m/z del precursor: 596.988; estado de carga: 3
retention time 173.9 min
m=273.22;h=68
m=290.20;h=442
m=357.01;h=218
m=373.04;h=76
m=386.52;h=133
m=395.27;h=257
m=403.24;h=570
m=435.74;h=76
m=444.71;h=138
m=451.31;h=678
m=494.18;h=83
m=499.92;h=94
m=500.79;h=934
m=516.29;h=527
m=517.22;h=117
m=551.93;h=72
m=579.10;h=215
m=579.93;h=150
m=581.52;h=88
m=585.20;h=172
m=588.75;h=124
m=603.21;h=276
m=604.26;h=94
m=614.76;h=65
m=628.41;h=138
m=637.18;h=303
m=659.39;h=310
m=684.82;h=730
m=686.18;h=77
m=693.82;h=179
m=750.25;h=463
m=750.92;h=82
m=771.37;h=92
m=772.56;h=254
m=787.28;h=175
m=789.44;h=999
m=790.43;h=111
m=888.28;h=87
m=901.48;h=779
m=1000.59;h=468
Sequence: [TMT6plex]-ADGWLEVWSLLDR
ID confidence: 99%
Runners-up: nothing close
Formula: C80[13C]4H126N19[15N]O23
Calculated mass: 1787.9409 Da
Backbone bonds with an ion: 8 of 12
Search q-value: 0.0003
Source protein: Dynein intermediate chain 2 (PAPYR_2224, A0ABQ8UPV8)
Residues: 516-528
Order taken from the database: A1-W4, D12-R13
Fragment assignments:
- 290.20: y2+
- 395.27: y6++
- 403.24: y3+
- 435.74: y7-H2O++
- 444.71: y7++
- 451.31: b6++
- 500.79: b7++
- 516.29: y4+
- 517.22: y4+ M+1
- 603.21: y5+
- 604.26: y5+ M+1
- 628.41: b9-H2O++
- 637.18: b9++
- 659.39: b4+
- 684.82: b10-H2O++
- 693.82: b10++
- 750.25: b11++
- 772.56: b5+
- 789.44: y6+
- 790.43: y6+ M+1
- 901.48: b6+
- 1000.59: b7+

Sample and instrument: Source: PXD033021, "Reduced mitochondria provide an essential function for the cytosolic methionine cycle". Origin (species): Paratrimastix pyriformis. The sample: material: cells; tmt channels: differential centrifugation subcellular fractions (LOPIT). Digestion of the proteins employed trypsin. Peptides were fragmented with CID and the spectra were recorded on Orbitrap Fusion. Low-resolution MS/MS; allow 0.5 m/z on fragment masses.